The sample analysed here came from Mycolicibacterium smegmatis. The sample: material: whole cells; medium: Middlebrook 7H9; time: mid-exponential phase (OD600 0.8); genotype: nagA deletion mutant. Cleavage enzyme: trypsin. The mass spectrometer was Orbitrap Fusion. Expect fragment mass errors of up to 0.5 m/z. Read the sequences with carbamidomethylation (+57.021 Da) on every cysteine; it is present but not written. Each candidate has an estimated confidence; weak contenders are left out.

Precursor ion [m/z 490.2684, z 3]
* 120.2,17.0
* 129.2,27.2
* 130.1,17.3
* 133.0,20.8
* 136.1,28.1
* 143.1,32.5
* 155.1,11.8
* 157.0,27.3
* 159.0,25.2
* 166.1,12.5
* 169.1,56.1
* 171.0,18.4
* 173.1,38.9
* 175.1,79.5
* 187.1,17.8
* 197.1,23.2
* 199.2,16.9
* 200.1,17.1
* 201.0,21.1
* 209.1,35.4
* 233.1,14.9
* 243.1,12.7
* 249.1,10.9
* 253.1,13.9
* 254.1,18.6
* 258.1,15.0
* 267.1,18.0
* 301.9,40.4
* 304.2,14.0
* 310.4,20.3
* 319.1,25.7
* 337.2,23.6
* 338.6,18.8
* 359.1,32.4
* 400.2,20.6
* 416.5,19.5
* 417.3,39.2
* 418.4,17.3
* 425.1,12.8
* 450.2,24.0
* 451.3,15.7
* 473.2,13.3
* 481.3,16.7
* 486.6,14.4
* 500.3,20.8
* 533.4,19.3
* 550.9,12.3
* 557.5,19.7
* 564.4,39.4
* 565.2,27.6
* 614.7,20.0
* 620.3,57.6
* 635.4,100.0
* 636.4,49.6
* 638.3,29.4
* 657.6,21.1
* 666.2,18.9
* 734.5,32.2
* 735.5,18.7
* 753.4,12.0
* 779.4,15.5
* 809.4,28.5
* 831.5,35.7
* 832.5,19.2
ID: HAQLTSPVAFLER [confident]
Precursor error: -0.0 ppm
Matched intensity: 44%
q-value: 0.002
Protein match: Acyl-CoA synthase (fadD28, Q2M5K3)
Residues: 229-241
Taxon: Mycolicibacterium smegmatis
Observed mass: 1467.783 Da
Residues the ladder does not order: H1-A2, T5-S6
Ion assignments: {"Imm-F": 120.2, "b3++": 169.1, "y1": 175.1, "b2": 209.1, "y2": 304.2, "b3-H2O": 319.1, "b3": 337.2, "y3-NH3": 400.2, "y7++": 416.5, "y3": 417.3, "b4": 450.2, "y4": 564.4, "b6-H2O": 620.3, "y5": 635.4, "y5 13C": 636.4, "b6": 638.3, "y6": 734.5, "y7": 831.5, "y7 13C": 832.5}